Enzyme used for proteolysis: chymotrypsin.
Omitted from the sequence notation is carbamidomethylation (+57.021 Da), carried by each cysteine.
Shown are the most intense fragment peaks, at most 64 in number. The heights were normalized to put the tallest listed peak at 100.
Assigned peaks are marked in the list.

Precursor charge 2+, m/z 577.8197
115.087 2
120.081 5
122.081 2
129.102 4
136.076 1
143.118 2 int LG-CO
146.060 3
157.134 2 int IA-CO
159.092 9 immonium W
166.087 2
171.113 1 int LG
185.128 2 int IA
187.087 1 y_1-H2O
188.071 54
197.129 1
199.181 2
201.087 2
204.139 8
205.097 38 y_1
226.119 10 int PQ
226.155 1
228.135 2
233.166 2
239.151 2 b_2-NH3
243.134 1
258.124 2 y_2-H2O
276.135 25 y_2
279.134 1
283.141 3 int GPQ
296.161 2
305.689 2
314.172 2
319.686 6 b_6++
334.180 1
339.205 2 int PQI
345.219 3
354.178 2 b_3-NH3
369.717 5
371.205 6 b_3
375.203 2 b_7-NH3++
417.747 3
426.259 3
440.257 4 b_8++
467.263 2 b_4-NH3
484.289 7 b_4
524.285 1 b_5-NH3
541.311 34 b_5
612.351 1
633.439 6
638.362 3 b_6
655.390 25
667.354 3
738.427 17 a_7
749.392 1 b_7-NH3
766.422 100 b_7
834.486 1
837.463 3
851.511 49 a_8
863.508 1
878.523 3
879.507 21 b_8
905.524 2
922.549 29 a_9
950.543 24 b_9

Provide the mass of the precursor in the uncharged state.
From (m/z − 1.00728) × 2 we get 1153.625 Da.

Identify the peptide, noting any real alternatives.
VRDLGPQIAW, probability 0.99

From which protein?
Probable very-long-chain enoyl-CoA reductase art-1 (art-1, Q9N5Y2), residues 79 to 88.

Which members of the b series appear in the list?
b3, b4, b5, b6, b7, b8 and b9.